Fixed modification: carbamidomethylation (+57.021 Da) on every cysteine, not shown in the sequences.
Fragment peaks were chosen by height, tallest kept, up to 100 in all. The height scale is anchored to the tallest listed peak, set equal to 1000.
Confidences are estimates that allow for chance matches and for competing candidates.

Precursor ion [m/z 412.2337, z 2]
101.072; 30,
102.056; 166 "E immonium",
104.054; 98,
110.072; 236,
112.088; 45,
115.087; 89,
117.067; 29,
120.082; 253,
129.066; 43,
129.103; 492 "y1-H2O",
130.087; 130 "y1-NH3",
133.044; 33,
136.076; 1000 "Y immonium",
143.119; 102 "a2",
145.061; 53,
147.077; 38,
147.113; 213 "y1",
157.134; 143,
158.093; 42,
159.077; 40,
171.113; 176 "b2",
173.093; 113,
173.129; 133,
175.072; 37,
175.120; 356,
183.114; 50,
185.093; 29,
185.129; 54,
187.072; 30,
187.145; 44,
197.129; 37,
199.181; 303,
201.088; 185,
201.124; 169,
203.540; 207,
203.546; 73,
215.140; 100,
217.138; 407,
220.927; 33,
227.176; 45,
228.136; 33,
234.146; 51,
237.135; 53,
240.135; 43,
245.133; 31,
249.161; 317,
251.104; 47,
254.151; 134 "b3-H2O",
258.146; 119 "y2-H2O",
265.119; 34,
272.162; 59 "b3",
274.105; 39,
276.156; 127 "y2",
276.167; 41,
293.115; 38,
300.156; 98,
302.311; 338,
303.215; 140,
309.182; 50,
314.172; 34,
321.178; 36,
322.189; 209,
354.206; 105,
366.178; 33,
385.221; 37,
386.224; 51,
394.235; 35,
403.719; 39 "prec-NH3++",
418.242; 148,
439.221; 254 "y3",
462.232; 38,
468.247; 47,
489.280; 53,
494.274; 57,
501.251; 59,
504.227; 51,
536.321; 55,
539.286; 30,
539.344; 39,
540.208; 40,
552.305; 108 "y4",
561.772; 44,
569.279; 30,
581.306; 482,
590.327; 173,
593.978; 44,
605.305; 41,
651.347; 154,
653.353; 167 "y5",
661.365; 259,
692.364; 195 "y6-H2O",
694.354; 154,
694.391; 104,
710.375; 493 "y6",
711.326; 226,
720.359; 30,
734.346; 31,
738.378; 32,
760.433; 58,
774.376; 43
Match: LGTIYEK
Probability: 99%
Mods: none; Chemical formula: C38H62N8O12; Monoisotopic mass: 822.4487 Da; Mass error: +5.0 ppm; Intensity explained: 33%; Backbone bonds with an ion: 6 of 6; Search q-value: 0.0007; Neutral mass: 822.453 Da; Order not shown by the fragments: none

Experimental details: Biological source: Bos taurus. Recorded for this sample: material: in vitro matured oocytes (pool of 200). Digestion protease: trypsin. The experiment used Q Exactive as its mass spectrometer.